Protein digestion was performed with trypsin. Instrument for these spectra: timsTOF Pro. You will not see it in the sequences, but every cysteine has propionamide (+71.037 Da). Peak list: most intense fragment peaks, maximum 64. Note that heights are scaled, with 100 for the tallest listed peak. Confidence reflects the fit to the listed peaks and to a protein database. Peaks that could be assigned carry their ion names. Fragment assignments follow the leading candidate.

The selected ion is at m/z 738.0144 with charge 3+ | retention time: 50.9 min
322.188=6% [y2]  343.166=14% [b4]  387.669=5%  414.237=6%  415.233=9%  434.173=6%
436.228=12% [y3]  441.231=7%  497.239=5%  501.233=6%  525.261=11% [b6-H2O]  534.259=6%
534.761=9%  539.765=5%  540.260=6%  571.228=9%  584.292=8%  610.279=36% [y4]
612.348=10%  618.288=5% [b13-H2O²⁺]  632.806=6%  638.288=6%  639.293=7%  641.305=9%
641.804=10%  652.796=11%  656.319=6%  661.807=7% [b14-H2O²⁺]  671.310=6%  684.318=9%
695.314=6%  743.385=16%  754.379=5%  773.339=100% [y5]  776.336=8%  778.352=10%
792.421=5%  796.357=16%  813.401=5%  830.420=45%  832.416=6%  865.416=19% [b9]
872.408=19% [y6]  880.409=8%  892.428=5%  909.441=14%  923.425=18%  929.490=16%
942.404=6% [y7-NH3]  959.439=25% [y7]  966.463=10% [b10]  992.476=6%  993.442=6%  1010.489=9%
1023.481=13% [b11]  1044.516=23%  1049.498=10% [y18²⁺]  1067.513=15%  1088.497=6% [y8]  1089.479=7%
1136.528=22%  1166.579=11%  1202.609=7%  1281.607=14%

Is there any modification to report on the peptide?
No, none.

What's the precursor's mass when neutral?
It comes to 2211.021 Da, via (m/z − 1.00728) × 3.

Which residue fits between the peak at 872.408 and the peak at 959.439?
The peaks are 87.031 apart, matching serine (S) with residue mass 87.032.

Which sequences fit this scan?
GGLDVTHGQTGTESVYCNFR
Conf.: high

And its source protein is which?
Rap1 GTPase-activating protein 1 (RAP1GAP, P47736), residues 241 to 260.

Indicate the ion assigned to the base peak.
m/z 773.339 = y5; the last 5 residues (YCNFR), charge 1+.

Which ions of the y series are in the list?
y2, y3, y4, y5, y6, y7, y8 and y18.

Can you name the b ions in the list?
b4, b9, b10 and b11.